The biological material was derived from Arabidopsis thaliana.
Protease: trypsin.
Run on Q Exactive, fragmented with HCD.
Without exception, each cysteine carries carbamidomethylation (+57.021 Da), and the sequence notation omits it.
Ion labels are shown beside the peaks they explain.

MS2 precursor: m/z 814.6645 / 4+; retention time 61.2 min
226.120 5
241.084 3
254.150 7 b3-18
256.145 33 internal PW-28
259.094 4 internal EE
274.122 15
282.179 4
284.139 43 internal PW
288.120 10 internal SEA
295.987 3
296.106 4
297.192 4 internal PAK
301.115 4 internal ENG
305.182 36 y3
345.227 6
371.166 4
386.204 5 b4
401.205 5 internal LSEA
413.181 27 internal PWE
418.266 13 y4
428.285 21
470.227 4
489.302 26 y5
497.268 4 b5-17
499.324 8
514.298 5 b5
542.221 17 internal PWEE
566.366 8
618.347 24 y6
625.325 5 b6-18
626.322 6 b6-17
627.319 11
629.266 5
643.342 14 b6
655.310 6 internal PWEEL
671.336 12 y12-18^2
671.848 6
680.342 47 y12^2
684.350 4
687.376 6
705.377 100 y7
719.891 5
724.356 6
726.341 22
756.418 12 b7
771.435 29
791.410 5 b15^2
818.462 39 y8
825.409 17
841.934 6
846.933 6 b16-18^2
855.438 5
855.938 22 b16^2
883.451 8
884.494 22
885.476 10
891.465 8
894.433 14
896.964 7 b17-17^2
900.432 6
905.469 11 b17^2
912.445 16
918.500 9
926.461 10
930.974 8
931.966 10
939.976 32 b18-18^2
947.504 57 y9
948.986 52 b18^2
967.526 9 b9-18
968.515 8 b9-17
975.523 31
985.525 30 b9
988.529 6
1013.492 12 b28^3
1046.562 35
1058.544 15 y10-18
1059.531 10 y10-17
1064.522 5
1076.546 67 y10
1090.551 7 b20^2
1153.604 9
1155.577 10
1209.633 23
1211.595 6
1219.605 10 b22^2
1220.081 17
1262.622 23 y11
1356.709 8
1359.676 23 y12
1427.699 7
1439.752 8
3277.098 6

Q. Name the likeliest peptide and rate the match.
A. LSANKELQTPAKENGEVSPWEELSEALSAK
Reliability: secure
Apparently also in the isolation window: MAAFYAGFPETVAVR (2+), giving b3 274.122, y3 345.227, y7 771.435, y8 918.500, y9 975.523, y10 1046.562